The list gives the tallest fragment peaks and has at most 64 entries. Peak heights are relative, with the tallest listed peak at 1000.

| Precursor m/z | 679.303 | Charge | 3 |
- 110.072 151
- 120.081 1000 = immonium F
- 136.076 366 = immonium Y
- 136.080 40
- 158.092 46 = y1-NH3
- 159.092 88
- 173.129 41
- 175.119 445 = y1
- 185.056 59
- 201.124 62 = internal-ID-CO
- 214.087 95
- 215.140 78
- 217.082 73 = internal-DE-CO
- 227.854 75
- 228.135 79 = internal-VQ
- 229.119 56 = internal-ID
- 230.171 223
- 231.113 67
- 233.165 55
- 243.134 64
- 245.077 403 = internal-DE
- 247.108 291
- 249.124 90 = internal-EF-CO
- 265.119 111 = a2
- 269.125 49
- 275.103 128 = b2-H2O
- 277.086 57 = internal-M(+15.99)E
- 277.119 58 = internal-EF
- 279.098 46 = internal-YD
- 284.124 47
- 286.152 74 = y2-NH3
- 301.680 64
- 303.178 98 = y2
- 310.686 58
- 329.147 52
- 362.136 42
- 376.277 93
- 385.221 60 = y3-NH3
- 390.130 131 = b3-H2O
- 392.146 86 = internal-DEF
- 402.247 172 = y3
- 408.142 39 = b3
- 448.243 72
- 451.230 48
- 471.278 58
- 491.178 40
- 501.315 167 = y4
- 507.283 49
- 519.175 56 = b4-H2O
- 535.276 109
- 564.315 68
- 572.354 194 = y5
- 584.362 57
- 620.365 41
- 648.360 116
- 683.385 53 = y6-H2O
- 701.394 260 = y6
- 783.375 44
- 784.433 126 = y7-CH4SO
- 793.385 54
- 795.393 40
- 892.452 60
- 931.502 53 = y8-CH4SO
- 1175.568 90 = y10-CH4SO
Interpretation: EYDEFIDEFM(+15.99)EAVVQR (highly likely, 90%)
Elemental formula: C90H130N20O32S
Share of listed intensity explained: 64%
Backbone bonds with an ion: 7 of 15
Protein: Malic enzyme (Men-b, E1JIZ4)
Species: Drosophila melanogaster
Residues whose order the peaks leave open: E1-D3, E4-M10

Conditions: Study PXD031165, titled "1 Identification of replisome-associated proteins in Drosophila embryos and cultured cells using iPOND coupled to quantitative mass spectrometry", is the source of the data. Derived from Drosophila melanogaster. The sample: extract: iPOND streptavidin pull-down of EdU-labelled nascent chromatin; multiplexed conditions: EdU pulse and thymidine chase replicates. Proteins were cut into peptides with trypsin. Ions fragmented via HCD.